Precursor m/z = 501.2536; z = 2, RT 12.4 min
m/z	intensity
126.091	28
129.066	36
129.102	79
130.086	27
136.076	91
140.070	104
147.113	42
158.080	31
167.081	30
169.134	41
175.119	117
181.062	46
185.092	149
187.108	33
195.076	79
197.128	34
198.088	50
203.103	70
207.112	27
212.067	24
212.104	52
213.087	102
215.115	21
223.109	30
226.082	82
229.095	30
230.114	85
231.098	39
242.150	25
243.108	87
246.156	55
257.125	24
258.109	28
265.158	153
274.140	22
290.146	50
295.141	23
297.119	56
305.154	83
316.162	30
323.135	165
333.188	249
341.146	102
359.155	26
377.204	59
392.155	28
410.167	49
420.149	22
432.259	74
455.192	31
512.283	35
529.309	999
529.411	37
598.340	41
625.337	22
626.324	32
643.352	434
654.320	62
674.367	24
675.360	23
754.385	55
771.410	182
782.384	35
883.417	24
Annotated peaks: y1+ 175.12 | y2+ 246.16 | y3+ 333.19 | y4+ 432.26 | y5+ 529.31 | y5++ 265.16 | y6+ 643.35 | y7+ 771.41 | b2+ 231.10 | b3+ 359.16 | y3-NH3+ 316.16 | y5-NH3+ 512.28 | y6-H2O+ 625.34 | y6-NH3+ 626.32 | y7-NH3+ 754.39 | y7-H2O++ 377.20 | b2-H2O+ 213.09 | b3-H2O+ 341.15 | b4-H2O+ 455.19 | a2+ 203.10 | internal PV-CO 169.13 | internal VS 187.11 | internal PV 197.13 | internal NP 212.10 | internal QN-CO 215.12 | internal TQ 230.11 | internal QN 243.11
Matches:
#1 ETQNPVSAR [very high]
Monoisotopic mass: 1000.4938 Da | Mass error: -1.1 ppm | Matched intensity: 64% | Protein: Cell adhesion molecule CEACAM5 (CEACAM5, P06731) | Species: Homo sapiens | Measured neutral mass: 1000.493 Da | Specificity: one end was not made by the enzyme | Order not fixed by the main ion series: E1-T2

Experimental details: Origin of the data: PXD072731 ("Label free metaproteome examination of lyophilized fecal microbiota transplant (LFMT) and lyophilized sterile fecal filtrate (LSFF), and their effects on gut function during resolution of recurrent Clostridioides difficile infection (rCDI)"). The sample was sourced from Homo sapiens. The peptides result from digestion with trypsin. The mass spectrometer used was Orbitrap Exploris 480, with HCD as the fragmentation method.